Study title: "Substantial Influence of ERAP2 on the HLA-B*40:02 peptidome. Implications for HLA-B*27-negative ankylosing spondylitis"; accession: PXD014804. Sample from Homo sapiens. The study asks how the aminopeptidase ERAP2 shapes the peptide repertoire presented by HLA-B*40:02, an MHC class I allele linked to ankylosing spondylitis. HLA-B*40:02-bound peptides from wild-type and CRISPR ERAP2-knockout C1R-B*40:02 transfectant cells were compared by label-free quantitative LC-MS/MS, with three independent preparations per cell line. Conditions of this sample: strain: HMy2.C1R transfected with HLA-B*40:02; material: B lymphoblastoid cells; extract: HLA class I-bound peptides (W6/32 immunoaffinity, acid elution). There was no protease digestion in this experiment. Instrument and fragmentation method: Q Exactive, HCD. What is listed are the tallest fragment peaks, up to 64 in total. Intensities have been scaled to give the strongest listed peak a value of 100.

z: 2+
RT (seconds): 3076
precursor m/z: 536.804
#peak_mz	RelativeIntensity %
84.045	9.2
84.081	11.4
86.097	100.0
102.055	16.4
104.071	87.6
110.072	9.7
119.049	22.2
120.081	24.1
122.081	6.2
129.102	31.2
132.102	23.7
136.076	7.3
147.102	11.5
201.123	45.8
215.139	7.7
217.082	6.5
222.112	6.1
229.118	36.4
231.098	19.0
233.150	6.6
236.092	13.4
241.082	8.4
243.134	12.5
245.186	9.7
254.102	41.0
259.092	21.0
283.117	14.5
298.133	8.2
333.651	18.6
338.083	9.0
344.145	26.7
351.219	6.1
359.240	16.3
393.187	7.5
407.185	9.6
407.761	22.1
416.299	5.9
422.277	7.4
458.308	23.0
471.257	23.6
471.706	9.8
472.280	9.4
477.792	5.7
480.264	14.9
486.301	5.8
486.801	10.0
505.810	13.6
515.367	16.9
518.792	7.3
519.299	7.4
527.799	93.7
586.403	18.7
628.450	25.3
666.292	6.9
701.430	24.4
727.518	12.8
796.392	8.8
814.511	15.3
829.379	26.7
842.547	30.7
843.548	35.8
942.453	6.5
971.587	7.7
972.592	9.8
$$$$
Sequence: EELDKVARL
Confidence: secure
PTMs: none | Calculated monoisotopic mass: 1071.5924 Da | Backbone bonds with an ion: 7 of 8 | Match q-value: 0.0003 | Taxon: Homo sapiens | Neutral mass: 1071.593 Da | Order taken from the database: A7-R8
Fragment matches: 132.10 (y1 +L) | 359.24 (y3 +AR) | 458.31 (y4 +V) | 586.40 (y5 +K) | 701.43 (y6 +D) | 351.22 (y6++) | 814.51 (y7 +L) | 407.76 (y7++) | 472.28 (y8++ +E) | 259.09 (b2 +EE) | 471.26 (b8++) | 241.08 (b2-H2O) | 102.06 (a1) | 231.10 (a2) | 527.80 (precursor-H2O++) | 84.05 (imm. E-H2O) | 84.08 (imm. K-NH3) | 86.10 (imm. L/I)
Further peaks fit a co-eluting peptide: VEDVIVRKL (2+, m/z 535.83): 229.12 (b2) | 344.15 (b3) | 416.30 (y3) | 515.37 (y4) | 628.45 (y5) | 727.52 (y6) | 842.55 (y7) | 971.59 (y8)